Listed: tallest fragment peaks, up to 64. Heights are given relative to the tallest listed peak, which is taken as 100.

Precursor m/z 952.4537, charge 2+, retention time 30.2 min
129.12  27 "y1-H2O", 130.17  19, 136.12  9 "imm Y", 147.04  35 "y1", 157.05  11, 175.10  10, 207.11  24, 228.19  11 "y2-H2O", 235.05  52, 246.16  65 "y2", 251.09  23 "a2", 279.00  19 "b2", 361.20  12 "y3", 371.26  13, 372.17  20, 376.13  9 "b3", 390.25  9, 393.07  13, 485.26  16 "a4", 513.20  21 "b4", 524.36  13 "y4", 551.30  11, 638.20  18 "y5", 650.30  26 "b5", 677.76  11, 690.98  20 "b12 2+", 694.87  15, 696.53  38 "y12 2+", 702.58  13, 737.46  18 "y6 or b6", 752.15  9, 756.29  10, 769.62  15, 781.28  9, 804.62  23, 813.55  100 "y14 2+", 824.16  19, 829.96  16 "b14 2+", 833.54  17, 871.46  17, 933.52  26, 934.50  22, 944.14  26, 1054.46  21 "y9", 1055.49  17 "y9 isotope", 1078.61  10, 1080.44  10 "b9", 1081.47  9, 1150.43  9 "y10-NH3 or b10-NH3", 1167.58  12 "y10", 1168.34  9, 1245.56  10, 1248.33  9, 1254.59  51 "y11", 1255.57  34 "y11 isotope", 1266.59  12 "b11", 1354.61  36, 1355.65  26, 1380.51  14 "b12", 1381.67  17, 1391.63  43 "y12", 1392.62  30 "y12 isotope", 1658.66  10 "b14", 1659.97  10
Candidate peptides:
1. MFPHHSITESVNYDVK 99%
Mods: none | Formula: C85H126N22O26S | Matched intensity: 58% | Bond coverage: 12 of 15 | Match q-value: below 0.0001 | From protein: Nuclear pore complex protein Nup133 (NUP133, Q8WUM0) | Location: 67-82 | Protein's organism: Homo sapiens | Measured neutral mass: 1902.893 Da | Order taken from the database: M1-F2, T8-E9, S10-V11

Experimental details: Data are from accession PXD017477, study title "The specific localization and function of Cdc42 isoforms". Species: Homo sapiens. Digestion of the proteins employed trypsin. MS2 spectra: HCD, acquired on Orbitrap Fusion. Fragments were measured at unit resolution, so match them within 0.5 m/z.